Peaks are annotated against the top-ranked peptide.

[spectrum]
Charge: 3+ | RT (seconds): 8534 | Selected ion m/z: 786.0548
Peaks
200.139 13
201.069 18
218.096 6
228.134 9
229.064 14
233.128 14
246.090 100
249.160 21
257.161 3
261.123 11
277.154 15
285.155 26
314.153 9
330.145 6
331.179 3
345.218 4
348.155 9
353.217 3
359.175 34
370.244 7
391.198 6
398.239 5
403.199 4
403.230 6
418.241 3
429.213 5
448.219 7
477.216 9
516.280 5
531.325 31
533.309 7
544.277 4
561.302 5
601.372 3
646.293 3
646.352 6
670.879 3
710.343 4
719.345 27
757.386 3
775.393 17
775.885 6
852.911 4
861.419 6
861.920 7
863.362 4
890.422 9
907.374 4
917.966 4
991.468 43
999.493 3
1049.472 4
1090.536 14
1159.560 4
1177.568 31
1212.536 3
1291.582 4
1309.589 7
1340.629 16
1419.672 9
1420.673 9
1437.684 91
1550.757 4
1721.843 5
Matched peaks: 418.241 is y3+, 531.325 is y4+, 646.352 is y5+, 775.393 is y6+, 890.422 is y7+, 991.468 is y8+, 1090.536 is y9+, 1177.568 is y10+, 1340.629 is y11+, 1437.684 is y12+, 719.345 is y12++, 1550.757 is y13+, 775.885 is y13++, 1721.843 is y15+, 861.419 is y15++, 917.966 is y16++, 999.493 is y17++, 246.090 is b2+, 359.175 is b3+, 257.161 is y4-H2O++, 757.386 is y6-H2O+, 1159.560 is y10-H2O+, 1419.672 is y12-H2O+, 710.343 is y12-H2O++, 852.911 is y15-NH3++, 229.064 is b2-NH3+, 218.096 is a2+, 331.179 is a3+, 200.139 is int NI-CO, 228.134 is int NI, 233.128 is int PY-CO, 249.160 is int IY-CO, 261.123 is int PY, 277.154 is int IY, 285.155 is int IGN, 330.145 is int PYS-H2O, 348.155 is int PYS, 391.198 is int NIY, 398.239 is int IGNL, 448.219 is int YIGN, 861.920 is y15++ 13C, 1420.673 is y12-H2O+ 13C
Candidate: MNIYIGNLPYSVTDEDLRDK
Estimated confidence: 99%
Modified residues: none | Formula: C103H162N26O35S | Bonds covered: 15 of 19 | Protein match: RNA-binding protein (CT0132, Q8KG36) | Protein's organism: Chlorobaculum tepidum | Precursor neutral mass: 2355.143 Da

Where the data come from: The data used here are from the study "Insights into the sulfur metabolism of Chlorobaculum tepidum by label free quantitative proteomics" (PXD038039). The biological source of the sample is Chlorobaculum tepidum TLS. Experimental condition: material: whole cell lysate; time: 20 hours post incubation. The peptides result from digestion with trypsin. Fragmented using HCD.